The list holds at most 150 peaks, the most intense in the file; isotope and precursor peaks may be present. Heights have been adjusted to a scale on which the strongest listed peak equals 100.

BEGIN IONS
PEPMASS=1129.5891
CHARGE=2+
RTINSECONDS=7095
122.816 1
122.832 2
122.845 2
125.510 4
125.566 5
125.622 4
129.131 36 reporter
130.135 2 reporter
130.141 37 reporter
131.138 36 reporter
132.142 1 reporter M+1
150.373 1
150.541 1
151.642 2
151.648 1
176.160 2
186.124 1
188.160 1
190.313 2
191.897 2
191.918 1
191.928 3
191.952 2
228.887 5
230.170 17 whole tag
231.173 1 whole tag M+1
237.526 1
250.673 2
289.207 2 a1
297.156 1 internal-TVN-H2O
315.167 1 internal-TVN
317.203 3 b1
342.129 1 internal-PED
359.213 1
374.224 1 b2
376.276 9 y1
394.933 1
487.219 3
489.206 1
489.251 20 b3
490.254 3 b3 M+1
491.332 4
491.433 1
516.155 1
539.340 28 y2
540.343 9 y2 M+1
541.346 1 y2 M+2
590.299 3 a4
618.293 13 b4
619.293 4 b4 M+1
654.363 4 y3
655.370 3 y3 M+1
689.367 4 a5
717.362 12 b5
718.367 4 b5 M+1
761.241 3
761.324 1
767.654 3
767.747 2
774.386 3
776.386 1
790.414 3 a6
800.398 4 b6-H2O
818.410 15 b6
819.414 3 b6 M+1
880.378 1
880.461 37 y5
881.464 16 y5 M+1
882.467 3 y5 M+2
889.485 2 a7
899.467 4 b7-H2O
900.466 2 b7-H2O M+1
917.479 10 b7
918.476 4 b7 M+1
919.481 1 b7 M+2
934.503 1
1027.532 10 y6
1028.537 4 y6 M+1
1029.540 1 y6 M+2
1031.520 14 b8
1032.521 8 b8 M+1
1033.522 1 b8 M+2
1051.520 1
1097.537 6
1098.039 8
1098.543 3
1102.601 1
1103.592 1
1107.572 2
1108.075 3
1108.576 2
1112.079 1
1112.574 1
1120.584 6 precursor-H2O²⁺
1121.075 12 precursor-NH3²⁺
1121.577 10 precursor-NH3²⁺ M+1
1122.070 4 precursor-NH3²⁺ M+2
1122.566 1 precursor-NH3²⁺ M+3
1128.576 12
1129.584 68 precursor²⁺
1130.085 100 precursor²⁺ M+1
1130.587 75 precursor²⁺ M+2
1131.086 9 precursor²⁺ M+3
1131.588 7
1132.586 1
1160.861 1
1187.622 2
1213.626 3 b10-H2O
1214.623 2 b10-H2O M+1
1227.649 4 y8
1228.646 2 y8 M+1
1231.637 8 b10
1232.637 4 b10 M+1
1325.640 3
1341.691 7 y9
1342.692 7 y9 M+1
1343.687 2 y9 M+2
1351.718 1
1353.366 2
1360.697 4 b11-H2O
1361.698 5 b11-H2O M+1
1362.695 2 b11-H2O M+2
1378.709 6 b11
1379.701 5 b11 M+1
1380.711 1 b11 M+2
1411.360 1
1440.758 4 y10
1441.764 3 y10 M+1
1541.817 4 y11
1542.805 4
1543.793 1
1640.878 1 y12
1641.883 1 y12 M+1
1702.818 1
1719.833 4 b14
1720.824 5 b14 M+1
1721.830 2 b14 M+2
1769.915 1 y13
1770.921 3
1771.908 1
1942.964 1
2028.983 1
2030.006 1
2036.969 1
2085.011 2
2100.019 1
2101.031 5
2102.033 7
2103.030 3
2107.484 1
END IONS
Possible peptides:
  [+229.1629]-SGDEVTVNVTFPEDYK[+229.1629]: very high
Modified residues: a TMT 6/10/11-plex tag on the N-terminus and a TMT 6/10/11-plex tag on K16 | Calculated monoisotopic mass: 2257.1520 Da | Precursor mass error: +5.2 ppm | Bonds covered: 13 of 15 | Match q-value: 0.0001 | From protein: Trigger factor (tig, A0AAP8LX14) | Precursor neutral mass: 2257.164 Da | Order not shown by the fragments: V9-T10, P12-E13

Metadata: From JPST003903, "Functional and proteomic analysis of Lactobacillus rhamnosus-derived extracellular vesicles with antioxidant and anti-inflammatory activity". The sample under study is from Lacticaseibacillus rhamnosus. Conditions of this sample: strain: BS-Pro-8 (KCTC 15876BP); material: bacterial vesicles (extracellular vesicles and cell-derived vesicles, pooled); method: TMT 6-plex, nano-LC C18, Orbitrap Exploris 480; tmt channels: extracellular vesicles and cell-derived vesicles. The digest was prepared with trypsin. These are HCD spectra.